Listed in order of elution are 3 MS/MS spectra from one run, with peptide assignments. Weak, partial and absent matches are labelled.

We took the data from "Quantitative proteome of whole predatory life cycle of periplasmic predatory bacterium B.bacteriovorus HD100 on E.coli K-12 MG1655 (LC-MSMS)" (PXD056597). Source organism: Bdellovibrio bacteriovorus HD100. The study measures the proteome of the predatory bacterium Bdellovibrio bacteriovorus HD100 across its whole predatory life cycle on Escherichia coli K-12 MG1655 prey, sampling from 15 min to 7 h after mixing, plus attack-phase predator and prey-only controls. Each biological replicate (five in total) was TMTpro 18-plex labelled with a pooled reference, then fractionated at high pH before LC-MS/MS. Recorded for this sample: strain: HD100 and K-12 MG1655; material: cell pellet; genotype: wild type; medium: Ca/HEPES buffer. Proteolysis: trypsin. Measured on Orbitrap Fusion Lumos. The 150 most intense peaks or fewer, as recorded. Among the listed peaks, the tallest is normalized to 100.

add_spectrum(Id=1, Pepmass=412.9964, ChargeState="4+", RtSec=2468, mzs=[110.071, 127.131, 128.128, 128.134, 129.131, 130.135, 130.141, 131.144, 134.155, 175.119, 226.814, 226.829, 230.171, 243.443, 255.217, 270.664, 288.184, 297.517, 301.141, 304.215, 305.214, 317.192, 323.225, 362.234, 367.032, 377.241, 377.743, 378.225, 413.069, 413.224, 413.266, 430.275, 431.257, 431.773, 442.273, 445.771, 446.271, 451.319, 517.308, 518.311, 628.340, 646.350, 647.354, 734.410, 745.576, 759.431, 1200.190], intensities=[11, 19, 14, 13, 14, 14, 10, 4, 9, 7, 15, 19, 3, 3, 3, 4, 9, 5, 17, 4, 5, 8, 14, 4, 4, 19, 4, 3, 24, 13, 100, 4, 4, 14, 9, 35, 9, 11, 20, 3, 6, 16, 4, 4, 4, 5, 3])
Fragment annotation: -
What it could be: no confident match
Neutral mass: 1647.956 Da

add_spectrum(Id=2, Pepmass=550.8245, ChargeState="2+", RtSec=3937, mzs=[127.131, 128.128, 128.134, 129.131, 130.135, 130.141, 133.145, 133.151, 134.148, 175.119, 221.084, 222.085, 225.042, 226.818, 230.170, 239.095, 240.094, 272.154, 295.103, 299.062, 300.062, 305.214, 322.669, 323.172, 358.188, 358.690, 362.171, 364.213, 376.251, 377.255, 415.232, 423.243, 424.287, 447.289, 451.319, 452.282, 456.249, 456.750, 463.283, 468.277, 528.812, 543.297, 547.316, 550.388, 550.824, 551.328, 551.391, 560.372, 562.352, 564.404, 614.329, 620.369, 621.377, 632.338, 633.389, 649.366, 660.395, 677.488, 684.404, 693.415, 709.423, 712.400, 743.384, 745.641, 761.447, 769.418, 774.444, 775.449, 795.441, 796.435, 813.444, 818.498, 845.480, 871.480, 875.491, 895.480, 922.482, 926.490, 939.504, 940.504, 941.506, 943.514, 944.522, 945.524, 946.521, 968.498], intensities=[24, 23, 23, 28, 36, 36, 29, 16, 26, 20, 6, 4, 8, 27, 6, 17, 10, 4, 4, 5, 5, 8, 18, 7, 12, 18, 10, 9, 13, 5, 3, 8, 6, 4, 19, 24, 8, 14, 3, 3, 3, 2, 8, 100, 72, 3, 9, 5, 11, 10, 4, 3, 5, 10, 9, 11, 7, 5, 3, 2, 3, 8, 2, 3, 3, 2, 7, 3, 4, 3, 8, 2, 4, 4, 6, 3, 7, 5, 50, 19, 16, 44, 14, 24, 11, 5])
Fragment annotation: -
What it could be: no reliable match
Neutral mass: 1099.634 Da

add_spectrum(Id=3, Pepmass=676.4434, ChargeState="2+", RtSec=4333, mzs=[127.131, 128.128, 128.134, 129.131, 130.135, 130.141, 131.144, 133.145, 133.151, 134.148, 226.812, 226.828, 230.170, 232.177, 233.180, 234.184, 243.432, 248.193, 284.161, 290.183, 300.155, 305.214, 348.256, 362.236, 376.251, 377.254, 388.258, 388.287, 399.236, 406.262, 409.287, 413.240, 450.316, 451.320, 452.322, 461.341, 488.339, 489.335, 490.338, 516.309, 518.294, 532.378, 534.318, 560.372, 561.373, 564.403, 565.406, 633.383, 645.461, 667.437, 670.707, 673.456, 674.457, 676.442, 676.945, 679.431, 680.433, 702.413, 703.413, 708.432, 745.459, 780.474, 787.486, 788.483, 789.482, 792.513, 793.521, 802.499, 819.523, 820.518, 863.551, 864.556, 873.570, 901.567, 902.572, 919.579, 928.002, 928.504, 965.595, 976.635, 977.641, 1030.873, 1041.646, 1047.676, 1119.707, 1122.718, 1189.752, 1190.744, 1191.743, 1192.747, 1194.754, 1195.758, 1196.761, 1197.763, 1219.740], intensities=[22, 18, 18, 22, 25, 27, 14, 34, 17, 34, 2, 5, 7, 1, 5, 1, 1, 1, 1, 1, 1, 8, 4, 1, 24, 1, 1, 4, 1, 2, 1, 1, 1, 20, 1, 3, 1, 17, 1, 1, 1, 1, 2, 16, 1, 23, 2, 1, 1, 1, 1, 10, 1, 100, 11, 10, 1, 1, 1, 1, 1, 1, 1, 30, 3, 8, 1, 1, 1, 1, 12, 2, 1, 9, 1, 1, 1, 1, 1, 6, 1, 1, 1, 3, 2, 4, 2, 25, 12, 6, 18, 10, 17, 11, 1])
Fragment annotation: 451.320 [y1+]; 564.403 [y2+]; 679.431 [y3+]; 792.513 [y4+]; 863.551 [y5+]; 976.635 [y6+]; 376.251 [b1+]; 489.335 [b2+]; 560.372 [b3+]; 673.456 [b4+]; 788.483 [b5+]; 901.567 [b6+]; 348.256 [a1+]; 461.341 [a2+]; 532.378 [a3+]; 645.461 [a4+]; 873.570 [a6+]; 667.437 [precursor-H2O++]; 676.442 [precursor++]; 300.155 [int. ALD]; 413.240 [int. IALD]; 305.214 [whole tag]; 127.131 [reporter ion]; 128.128 [reporter ion]; 128.134 [reporter ion]; 129.131 [reporter ion]; 130.135 [reporter ion]; 130.141 [reporter ion]; 131.144 [reporter ion]; 133.145 [reporter ion]; 133.151 [reporter ion]; 134.148 [reporter ion]; 377.254 [b1+ isotope]; 452.322 [y1+ isotope]; 490.338 [b2+ isotope]; 561.373 [b3+ isotope]; 565.406 [y2+ isotope]; 674.457 [b4+ isotope]; 676.945 [precursor++ isotope]; 680.433 [y3+ isotope]; 789.482 [b5+ isotope]; 793.521 [y4+ isotope]; 864.556 [y5+ isotope]; 902.572 [b6+ isotope]; 977.641 [y6+ isotope]
What it could be:
#1 [TMTpro]-AIALDIK[TMTpro]: 90%
Precursor error: -0.7 ppm
Backbone bonds with an ion: 6 of 6
Source protein: Type I restriction enzyme endonuclease subunit (hsdR, Q6MH63)
Position in protein: 567-573
Neutral mass: 1350.872 Da